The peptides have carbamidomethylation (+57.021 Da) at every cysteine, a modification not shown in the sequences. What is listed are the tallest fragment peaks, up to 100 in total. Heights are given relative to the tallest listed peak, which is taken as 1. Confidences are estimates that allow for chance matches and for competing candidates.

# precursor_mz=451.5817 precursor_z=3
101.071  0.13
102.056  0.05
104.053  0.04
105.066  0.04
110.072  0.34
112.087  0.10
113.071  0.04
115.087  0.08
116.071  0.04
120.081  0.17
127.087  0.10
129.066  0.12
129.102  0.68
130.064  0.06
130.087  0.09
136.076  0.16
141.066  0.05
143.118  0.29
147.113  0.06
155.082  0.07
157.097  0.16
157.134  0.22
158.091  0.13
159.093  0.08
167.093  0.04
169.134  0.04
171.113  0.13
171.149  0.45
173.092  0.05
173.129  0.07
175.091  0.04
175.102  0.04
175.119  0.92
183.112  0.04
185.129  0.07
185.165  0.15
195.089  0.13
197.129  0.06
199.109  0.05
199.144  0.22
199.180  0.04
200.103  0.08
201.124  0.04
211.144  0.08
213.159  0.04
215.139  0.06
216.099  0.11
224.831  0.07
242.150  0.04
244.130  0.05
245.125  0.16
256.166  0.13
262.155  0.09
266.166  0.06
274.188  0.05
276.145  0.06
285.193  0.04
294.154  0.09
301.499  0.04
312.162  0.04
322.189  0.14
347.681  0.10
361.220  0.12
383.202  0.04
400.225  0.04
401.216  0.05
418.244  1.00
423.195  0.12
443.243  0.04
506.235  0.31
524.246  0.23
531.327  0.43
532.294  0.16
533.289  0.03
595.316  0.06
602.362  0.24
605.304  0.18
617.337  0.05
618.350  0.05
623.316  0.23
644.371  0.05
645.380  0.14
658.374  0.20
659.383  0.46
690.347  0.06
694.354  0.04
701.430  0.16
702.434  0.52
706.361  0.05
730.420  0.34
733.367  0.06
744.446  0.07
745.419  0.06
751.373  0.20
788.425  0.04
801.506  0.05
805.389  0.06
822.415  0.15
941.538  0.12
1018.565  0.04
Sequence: HGVETVAGALGVSR
Certainty: 0.99
Modifications: none
Formula: C57H97N19O19
Calculated mass: 1351.7208 Da
Bond coverage: 12 of 13
Protein match: Helix-turn-helix domain-containing protein (OGH68_30095, A0ABY6IHI0)
Position in protein: 95-108
Precursor neutral mass: 1351.723 Da
Order not shown by the fragments: H1-G2
Fragment assignments: {"int(AG-CO)": 101.071, "imm(E)": 102.056, "imm(H)": 110.072, "imm(R-NH3)": 112.087, "int(AG)": 129.066, "int(GV-CO)": 129.102, "int(VA-CO)": 143.118, "int(GV)": 157.097, "int(AL-CO)": 157.134, "y1-NH3": 158.091, "a2": 167.093, "int(VA)": 171.113, "int(TV-CO)": 173.129, "y1": 175.119, "int(TV-H2O)": 183.112, "int(AL)": 185.129, "b2": 195.089, "int(AGA)": 200.103, "int(TV)": 201.124, "int(GAL)": 242.150, "int(GVS)": 244.130, "y2-NH3": 245.125, "y2": 262.155, "y5²⁺": 266.166, "b3-H2O": 276.145, "b3": 294.154, "b6²⁺": 312.162, "b7²⁺": 347.681, "y3": 361.220, "y4-H2O": 400.225, "y4-NH3": 401.216, "y4": 418.244, "b4": 423.195, "b5-H2O": 506.235, "b5": 524.246, "y5": 531.327, "a6": 595.316, "y6": 602.362, "b6-H2O": 605.304, "b6": 623.316, "y7": 659.383, "b7": 694.354, "y8": 730.420, "b8-H2O": 733.367, "b8": 751.373, "b9": 822.415}

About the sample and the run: Sample from Streptomyces peucetius subsp. caesius. Proteolytic enzyme: trypsin. Data were collected with HCD fragmentation on Q Exactive HF.